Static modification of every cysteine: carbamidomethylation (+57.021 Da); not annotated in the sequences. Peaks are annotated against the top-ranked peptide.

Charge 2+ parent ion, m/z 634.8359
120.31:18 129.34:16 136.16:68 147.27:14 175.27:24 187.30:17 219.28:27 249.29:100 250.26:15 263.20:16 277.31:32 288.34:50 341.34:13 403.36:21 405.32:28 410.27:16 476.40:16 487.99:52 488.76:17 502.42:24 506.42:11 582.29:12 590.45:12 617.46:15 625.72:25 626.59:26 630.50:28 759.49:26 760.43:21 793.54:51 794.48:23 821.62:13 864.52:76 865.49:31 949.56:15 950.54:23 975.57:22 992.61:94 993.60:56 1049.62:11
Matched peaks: 175.27 = y1, 249.29 = a2, 277.31 = b2, 288.34 = y2, 403.36 = y3, 405.32 = b3, 476.40 = b4, 487.99 = y8-H2O^2, 502.42 = y4, 630.50 = y5, 793.54 = y6, 794.48 = y6 isotope, 864.52 = y7, 865.49 = y7 isotope, 975.57 = y8-NH3, 992.61 = y8, 993.60 = y8 isotope
Top candidate: YIQAYQVDLR
How sure: 99%
Precursor mass error: +0.9 ppm; Backbone bonds with an ion: 8 of 9; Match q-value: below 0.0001

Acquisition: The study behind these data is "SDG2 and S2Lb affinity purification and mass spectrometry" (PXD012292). Species of origin: Arabidopsis thaliana. Recorded for this sample: material: seedlings; time: 10 days old. Protease for the digest: trypsin. Measurements were performed with Orbitrap Fusion as the instrument. The fragment scans are low resolution (about ±0.5 m/z).